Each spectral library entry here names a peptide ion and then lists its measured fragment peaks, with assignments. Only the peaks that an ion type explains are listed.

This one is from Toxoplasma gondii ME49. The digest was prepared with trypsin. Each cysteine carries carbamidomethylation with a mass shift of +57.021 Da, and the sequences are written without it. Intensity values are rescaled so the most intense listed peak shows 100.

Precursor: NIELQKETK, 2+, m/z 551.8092
147.113 10 y1
200.140 98 a2
228.134 34 b2
230.150 3 y2-H2O
243.134 5 IE internal
248.161 24 y2
257.161 3 QK internal
339.166 3 b3-H2O
357.177 14 b3
359.193 6 y3-H2O
377.201 9 y3
429.240 11 y7-H2O++
438.245 16 y7++
470.261 4 b4
494.788 25 y8++
505.299 7 y4
543.295 31 prec-NH3++
616.331 4 y5-NH3
633.358 13 y5
746.442 51 y6
838.432 5 b7-NH3
855.456 10 b7
857.474 11 y7-H2O
858.458 3 y7-NH3
875.484 100 y7
956.505 6 b8
Assignment confidence: very high, 99%

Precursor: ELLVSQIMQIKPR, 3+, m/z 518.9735
185.165 10 LV-CO internal
187.108 6 VS internal
213.160 4 LV internal
215.139 26 a2
216.098 21 SQ internal
225.124 7 b2-H2O
243.134 19 b2
272.172 12 y2
297.155 5 VSQ-H2O internal
315.166 4 VSQ internal
329.182 7 SQI internal
338.207 20 b3-H2O
356.218 6 b3
386.728 4 y6++
400.267 16 y3
437.277 4 b4-H2O
443.269 13 y7++
498.786 7 y8-NH3++
507.298 8 y8++
513.352 13 y4
550.815 100 y9++
600.350 38 y10++
641.410 14 y5
656.893 28 y11++
772.449 30 y6
885.535 22 y7
1100.626 5 y9
Assignment confidence: very high, 99%